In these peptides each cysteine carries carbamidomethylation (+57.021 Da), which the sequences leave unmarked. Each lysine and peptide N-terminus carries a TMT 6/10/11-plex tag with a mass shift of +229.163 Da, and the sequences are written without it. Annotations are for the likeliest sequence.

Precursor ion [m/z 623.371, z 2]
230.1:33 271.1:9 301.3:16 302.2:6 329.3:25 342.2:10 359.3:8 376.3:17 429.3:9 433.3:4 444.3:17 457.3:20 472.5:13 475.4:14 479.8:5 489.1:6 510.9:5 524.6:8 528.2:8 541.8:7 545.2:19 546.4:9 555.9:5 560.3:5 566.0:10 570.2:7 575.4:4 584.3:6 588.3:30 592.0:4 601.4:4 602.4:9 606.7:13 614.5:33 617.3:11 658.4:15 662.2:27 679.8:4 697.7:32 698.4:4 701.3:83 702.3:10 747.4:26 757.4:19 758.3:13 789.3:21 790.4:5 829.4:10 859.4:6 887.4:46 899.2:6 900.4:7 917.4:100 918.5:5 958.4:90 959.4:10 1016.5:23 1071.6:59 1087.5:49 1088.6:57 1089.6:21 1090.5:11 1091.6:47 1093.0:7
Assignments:
359.3,y3 +ALR
545.2,y4 +W
658.4,y5 +L
789.3,y6 +M
917.4,y7 +Q
329.3,b1 +V
457.3,b2 +Q
588.3,b3 +M
701.3,b4 +L
887.4,b5 +W
958.4,b6 +A
1071.6,b7 +L
271.1,y2-NH3
342.2,y3-NH3
528.2,y4-NH3
900.4,y7-NH3
570.2,b3-H2O
301.3,a1
429.3,a2
560.3,a3
859.4,a5
614.5,precursor-H2O++
546.4,y4 isotope
702.3,b4 isotope
790.4,y6 isotope
918.5,y7 isotope
959.4,b6 isotope
Putative IDs: {"VQMLWALR": "99%"}
Mods: only the fixed ones | Share of listed intensity explained: 54% | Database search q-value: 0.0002 | Source protein: D-2-hydroxyglutarate dehydrogenase, mitochondrial (D2hgdh, Q8CIM3) | Residues: 393-400

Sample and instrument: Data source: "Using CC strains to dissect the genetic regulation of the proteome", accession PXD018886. The specimen is from Mus musculus. Liver proteomes from male and female mice of 58 Collaborative Cross inbred strains were profiled to study genetic and sex regulation of protein abundance and map protein QTLs. Samples were multiplexed in twelve TMT11plex sets with a pooled reference channel, each fractionated before LC-MS/MS. The sample: material: liver; strain: Collaborative Cross inbred strains (mixed); mixed: 10 Collaborative Cross mice of both sexes plus pooled reference channel. Enzyme: trypsin. Tandem mass spectra were obtained on Orbitrap Fusion Lumos by means of CID fragmentation. Fragment tolerance: 0.5 m/z.